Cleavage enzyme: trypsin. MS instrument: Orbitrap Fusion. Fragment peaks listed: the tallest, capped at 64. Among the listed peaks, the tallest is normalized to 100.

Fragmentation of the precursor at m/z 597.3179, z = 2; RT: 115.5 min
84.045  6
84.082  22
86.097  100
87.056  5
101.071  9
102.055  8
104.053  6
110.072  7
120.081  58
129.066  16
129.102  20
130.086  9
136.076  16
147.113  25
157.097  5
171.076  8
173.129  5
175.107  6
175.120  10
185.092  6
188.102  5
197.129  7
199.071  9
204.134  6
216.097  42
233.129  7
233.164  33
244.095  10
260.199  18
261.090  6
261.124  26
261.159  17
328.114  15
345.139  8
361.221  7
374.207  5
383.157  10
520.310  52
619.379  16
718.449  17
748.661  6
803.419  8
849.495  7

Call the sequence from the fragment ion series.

The precursor has m/z 597.3179 and charge 2+, which gives a neutral mass of 1192.621 Da.

y series, read from the C-terminus, starting from water plus a proton (19.018):
y1 147.113: +128.095 = K
y2 260.199: +113.086 = L/I
y4 520.310: +260.111 = a gap that may be L/I + M(+15.99), or P + Y (this step gives no order)
y5 619.379: +99.069 = V
y6 718.449: +99.070 = V
y7 849.495: +131.046 = M
Last y ion to MH+: 344.13 = a gap that this step does not resolve

b-ion ladder, read starting at the N-terminus, from a single proton (1.007):
b2 216.097: +215.090 = a gap that may be N + T, or Q + S (this step gives no order)
b3 345.139: +129.042 = E

From these steps alone: (215.090 Da)EMVV(260.111 Da)LK. Each L may be isoleucine.

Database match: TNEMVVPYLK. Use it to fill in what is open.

TN weighs 215.091, for the gap of 215.090.
PY weighs 260.116, for the gap of 260.111.
Whole peptide: calculated 1192.616 Da, measured 1192.621.

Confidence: 99%
Fragment ions: {"immonium E-H2O": 84.045, "immonium K-NH3": 84.082, "immonium L/I": 86.097, "immonium N": 87.056, "immonium E": 102.055, "immonium M": 104.053, "y1-H2O": 129.102, "y1-NH3": 130.086, "immonium Y": 136.076, "y1": 147.113, "a2": 188.102, "internal-VP": 197.129, "b2-NH3": 199.071, "b2": 216.097, "internal-PY-CO": 233.129, "internal-NE": 244.095, "y2": 260.199, "internal-EM": 261.090, "internal-PY": 261.124, "b3-NH3": 328.114, "b3": 345.139, "internal-PYL": 374.207, "y4": 520.310, "y5": 619.379, "y6": 718.449, "y7": 849.495}